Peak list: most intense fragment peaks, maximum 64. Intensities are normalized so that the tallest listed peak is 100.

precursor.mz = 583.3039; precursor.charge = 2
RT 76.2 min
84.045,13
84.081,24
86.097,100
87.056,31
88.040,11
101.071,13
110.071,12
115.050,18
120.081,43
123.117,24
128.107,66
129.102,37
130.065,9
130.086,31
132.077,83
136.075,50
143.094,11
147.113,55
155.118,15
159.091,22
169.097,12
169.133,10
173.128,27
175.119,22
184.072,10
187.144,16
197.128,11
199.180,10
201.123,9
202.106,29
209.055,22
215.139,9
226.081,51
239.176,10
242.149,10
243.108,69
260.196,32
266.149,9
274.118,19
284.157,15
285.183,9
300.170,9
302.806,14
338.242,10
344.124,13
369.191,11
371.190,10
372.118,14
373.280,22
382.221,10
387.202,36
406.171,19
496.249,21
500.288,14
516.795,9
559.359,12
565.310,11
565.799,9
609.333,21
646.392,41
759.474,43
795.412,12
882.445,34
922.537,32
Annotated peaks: 84.045: Q-NH3 immonium, 86.097: L/I immonium, 101.071: Q immonium, 128.107: a1, 136.075: Y immonium, 159.091: W immonium, 175.119: y1, 266.149: b2-H2O, 284.157: b2, 369.191: int(SWL-H2O), 371.190: b3, 387.202: int(SWL), 496.249: y4, 609.333: y5, 795.412: y6, 882.445: y7
Proposed peptides:
- (ac)-LQSWLYASR (0.65)

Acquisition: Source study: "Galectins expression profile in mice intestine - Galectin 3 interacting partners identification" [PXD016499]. The sample derives from Mus musculus. The sample: strain: C57BL/6; material: jejunum enterocytes. The sample was digested using trypsin. For these spectra the fragmentation method was HCD.